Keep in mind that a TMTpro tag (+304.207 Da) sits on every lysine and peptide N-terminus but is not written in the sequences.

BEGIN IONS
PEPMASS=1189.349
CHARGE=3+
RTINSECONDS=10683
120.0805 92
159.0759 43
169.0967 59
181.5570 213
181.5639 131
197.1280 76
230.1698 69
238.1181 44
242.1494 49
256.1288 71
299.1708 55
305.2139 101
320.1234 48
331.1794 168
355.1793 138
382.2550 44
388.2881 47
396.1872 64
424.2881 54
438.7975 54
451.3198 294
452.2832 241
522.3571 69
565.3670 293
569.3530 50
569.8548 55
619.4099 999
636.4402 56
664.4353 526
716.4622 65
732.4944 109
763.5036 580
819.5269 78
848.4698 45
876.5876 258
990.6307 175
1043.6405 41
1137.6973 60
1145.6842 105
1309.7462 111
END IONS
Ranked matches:
* FLVVLNFGDVGLSAGLQASDLPASASLPAK - highly likely
Mods: only the fixed ones
Elemental formula: C151[13C]14H267N35[15N]4O47
Share of listed intensity explained: 78%
Protein: Amino acid transporter heavy chain SLC3A2 (SLC3A2, P08195)
Precursor neutral mass: 3565.025 Da
Order taken from the database: G8-D9, V10-L21, P22-A25
Annotation: 451.3198: y1 +K | 522.3571: y2 +A | 619.4099: y3 +P | 732.4944: y4 +L | 819.5269: y5 +S | 1145.6842: y9 | 452.2832: b1 +F | 565.3670: b2 +L | 664.4353: b3 +V | 763.5036: b4 +V | 876.5876: b5 +L | 990.6307: b6 +N | 1137.6973: b7 +F | 1309.7462: b9 +GD | 424.2881: a1 | 636.4402: a3 | 159.0759: internal SA | 169.0967: internal PA | 238.1181: internal PAS-H2O | 242.1494: internal LQ | 256.1288: internal PAS | 299.1708: internal GLQ | 320.1234: internal FGD | 120.0805: immonium F | 305.2139: cleaved tag

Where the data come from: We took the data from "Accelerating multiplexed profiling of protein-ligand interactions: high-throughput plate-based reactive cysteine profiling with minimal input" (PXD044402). The sample originates from Homo sapiens. Recorded for this sample: strain: HEK293T; material: cell lysate; extract: DBIA-labelled cysteine peptides, streptavidin enrichment. Digested with trypsin. Note that the data were acquired on Orbitrap Eclipse with HCD fragmentation.